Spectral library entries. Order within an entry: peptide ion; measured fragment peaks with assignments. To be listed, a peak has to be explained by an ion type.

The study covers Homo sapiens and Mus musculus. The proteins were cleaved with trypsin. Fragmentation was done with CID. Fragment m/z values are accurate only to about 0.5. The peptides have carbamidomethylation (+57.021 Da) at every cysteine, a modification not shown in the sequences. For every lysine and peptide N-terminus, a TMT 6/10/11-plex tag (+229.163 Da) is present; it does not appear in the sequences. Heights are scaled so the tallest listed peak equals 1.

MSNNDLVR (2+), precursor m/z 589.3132
[
• 175.20 0.211 = y1
• 333.28 0.181 = a1
• 361.05 0.117 = b1
• 387.26 1.000 = y3
• 448.33 0.138 = b2
• 562.20 0.070 = b3
• 648.32 0.071 = a4
• 676.21 0.123 = b4
• 791.30 0.974 = b5
• 800.38 0.060 = y7-NH3
• 817.41 0.125 = y7
• 904.32 0.090 = b6
• 1003.45 0.244 = b7
]
Match confidence: very high